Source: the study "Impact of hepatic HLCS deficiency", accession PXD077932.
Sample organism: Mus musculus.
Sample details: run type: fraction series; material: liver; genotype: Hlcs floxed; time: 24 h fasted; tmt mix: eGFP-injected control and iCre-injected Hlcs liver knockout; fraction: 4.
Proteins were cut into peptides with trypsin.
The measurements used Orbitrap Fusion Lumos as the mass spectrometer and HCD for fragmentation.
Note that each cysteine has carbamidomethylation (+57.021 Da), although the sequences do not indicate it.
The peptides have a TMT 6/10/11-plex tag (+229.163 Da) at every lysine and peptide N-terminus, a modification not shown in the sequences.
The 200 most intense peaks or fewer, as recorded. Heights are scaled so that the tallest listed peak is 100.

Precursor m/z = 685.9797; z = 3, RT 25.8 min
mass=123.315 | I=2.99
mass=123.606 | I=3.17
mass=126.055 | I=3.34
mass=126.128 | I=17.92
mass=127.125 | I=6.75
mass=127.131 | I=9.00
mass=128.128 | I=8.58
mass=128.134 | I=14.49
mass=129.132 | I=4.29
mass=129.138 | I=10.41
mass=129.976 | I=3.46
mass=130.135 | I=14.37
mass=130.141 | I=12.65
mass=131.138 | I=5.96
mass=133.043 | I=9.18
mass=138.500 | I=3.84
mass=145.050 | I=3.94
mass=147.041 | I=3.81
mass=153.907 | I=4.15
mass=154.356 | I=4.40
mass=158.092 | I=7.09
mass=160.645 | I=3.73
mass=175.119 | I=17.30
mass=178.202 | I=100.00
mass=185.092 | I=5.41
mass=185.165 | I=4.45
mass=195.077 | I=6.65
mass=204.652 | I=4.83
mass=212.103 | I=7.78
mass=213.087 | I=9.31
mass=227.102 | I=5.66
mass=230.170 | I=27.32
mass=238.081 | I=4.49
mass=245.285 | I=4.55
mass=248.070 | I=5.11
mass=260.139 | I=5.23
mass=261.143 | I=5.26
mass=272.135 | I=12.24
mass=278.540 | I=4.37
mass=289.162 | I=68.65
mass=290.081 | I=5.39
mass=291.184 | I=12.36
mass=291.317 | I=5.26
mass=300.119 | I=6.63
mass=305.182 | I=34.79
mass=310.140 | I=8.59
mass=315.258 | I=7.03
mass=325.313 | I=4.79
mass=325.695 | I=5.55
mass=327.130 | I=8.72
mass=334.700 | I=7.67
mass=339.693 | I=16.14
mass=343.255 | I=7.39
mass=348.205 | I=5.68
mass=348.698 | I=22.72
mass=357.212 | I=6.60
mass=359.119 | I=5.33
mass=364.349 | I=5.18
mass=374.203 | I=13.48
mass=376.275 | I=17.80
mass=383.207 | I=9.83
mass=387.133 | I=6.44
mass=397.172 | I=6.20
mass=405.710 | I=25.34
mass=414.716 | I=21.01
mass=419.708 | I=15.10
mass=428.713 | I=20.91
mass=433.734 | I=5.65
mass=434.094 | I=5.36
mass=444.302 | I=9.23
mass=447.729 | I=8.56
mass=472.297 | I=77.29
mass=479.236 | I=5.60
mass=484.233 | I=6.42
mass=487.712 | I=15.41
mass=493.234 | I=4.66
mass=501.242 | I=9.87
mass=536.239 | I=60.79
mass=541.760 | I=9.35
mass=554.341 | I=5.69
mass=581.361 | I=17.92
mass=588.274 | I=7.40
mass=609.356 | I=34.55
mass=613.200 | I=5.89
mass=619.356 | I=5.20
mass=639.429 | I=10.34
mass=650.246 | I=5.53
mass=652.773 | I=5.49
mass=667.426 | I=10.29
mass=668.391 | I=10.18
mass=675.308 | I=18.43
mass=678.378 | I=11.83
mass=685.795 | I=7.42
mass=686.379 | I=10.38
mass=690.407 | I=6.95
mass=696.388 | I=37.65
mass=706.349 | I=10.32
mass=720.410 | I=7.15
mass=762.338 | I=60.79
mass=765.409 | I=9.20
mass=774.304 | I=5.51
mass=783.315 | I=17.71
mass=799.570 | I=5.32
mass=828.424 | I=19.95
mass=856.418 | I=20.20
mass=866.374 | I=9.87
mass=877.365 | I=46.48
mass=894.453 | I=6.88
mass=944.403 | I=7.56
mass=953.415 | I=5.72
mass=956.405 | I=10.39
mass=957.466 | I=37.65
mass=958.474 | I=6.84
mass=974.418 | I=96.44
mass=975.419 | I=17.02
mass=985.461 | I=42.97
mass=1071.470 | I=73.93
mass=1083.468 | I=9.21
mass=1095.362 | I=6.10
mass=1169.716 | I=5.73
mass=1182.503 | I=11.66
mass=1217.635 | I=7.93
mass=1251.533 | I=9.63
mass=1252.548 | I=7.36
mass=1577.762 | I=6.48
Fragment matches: {"175.119": "y1+", "289.162": "y2+", "501.242": "y4+", "588.274": "y5+", "675.308": "y6+", "762.338": "y7+", "877.365": "y8+", "974.418": "y9+", "487.712": "y9++", "1071.470": "y10+", "536.239": "y10++", "343.255": "b1+", "472.297": "b2+", "609.356": "b3+", "305.182": "b3++", "696.388": "b4+", "348.698": "b4++", "856.418": "b5+", "428.713": "b5++", "985.461": "b6+", "493.234": "b6++", "541.760": "b7++", "158.092": "y1-NH3+", "272.135": "y2-NH3+", "956.405": "y9-H2O+", "1182.503": "y11-H2O+", "678.378": "b4-H2O+", "339.693": "b4-H2O++", "419.708": "b5-H2O++", "484.233": "b6-H2O++", "315.258": "a1+", "444.302": "a2+", "581.361": "a3+", "668.391": "a4+", "828.424": "a5+", "957.466": "a6+", "185.092": "int(SP)", "213.087": "int(PD)", "227.102": "int(EP)", "248.070": "int(SC)", "290.081": "int(CE)", "300.119": "int(PDS)", "310.140": "int(PPD)", "327.130": "int(PDN)", "387.133": "int(CEP)", "397.172": "int(PPDS)", "133.043": "Imm-C(cam)", "230.170": "tag ion", "126.128": "reporter ion", "127.125": "reporter ion", "127.131": "reporter ion", "128.128": "reporter ion", "128.134": "reporter ion", "129.132": "reporter ion", "129.138": "reporter ion", "130.135": "reporter ion", "130.141": "reporter ion", "131.138": "reporter ion", "958.474": "a6+ isotope", "975.419": "y9+ isotope"}
Peptide: LEHSCEPPDSSSPDNR 99%
Modified residues: only the fixed ones; Chemical formula: C80[13C]4H131N24[15N]O33S; Calculated mass: 2054.9166 Da; Mass error: +0.3 ppm; Intensity explained: 68%; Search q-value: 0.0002; Taxon: Mus musculus; Residues the ladder does not order: P13-D14